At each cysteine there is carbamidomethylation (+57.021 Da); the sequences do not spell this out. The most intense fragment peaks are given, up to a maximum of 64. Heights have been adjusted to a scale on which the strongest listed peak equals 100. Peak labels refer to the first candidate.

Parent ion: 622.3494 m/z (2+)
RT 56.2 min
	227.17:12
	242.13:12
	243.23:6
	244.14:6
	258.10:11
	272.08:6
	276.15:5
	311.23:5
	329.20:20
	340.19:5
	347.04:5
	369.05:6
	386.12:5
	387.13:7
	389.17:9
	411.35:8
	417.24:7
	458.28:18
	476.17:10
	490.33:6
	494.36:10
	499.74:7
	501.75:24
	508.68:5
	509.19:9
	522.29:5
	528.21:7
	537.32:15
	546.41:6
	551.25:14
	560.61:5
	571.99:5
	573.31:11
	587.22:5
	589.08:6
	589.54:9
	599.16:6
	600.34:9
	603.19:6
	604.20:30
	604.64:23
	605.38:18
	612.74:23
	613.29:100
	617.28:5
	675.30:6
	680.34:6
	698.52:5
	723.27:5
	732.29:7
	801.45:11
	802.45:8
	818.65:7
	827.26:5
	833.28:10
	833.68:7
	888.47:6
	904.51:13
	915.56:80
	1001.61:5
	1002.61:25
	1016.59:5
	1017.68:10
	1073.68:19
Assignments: 389.17 = y3 +TLR, 589.54 = y5 +SL, 915.56 = y8 +PTQ, 458.28 = y8++, 1002.61 = y9 +S, 501.75 = y9++, 1073.68 = y10 +A, 537.32 = y10++, 573.31 = y11++ +A, 242.13 = b3 +VAA, 329.20 = b4 +S, 801.45 = y7-NH3, 311.23 = b4-H2O, 613.29 = p-H2O++
Proposed peptides:
1) VAASPTQSLTLR (confidence 99%)
PTMs: none | Molecular formula: C53H94N16O18 | Precursor mass error: -7.2 ppm | Cleavages seen: 6 of 11 | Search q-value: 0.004 | Observed mass: 1242.684 Da

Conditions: Species of origin: Prymnesium parvum. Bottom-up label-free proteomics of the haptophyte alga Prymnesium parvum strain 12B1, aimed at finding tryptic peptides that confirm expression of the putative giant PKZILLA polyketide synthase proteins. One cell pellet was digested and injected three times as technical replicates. Sample conditions: strain: 12B1; material: lyophilized cell pellet; extract: tryptic peptides (urea/SDS lysate). Enzyme used for proteolysis: trypsin. MS2 spectra: CID, acquired on Orbitrap Fusion. Expect fragment mass errors of up to 0.5 m/z.